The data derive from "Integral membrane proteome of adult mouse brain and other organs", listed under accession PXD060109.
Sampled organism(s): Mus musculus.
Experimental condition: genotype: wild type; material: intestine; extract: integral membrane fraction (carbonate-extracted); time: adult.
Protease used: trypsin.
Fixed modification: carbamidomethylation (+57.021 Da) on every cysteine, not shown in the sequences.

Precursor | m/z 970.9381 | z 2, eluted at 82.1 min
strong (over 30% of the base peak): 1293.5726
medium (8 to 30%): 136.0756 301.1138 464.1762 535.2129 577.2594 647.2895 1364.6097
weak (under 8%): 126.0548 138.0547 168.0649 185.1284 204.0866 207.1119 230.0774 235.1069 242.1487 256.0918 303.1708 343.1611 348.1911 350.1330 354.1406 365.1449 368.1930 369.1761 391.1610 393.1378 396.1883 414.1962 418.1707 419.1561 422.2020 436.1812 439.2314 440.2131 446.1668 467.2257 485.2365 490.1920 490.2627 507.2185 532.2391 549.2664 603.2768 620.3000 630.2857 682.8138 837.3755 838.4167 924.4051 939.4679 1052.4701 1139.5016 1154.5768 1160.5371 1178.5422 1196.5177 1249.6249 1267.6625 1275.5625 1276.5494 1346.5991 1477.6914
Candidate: GGDYALAPGSQSSEMSLRD (0.99)
Mods: none; Error: +1.8 ppm; Share of listed intensity explained: 66%; Bonds covered: 11 of 18; Cleavage: one end was not made by the enzyme
Fragment assignments: 490.26 y4, 837.38 y7, 924.41 y8, 1052.47 y9, 1139.50 y10, 1196.52 y11, 1293.57 y12, 647.29 y12²⁺, 1364.61 y13, 682.81 y13²⁺, 1477.69 y14, 230.08 b3, 393.14 b4, 464.18 b5, 577.26 b6, 1275.56 y12-H2O, 1276.55 y12-NH3, 1346.60 y13-H2O, 446.17 b5-H2O, 630.29 b7-H2O, 365.14 a4, 436.18 a5, 549.27 a6, 185.13 internal-AL, 207.11 internal-YA-CO, 235.11 internal-YA, 348.19 internal-YAL, 350.13 internal-DYA, 136.08 imm(Y)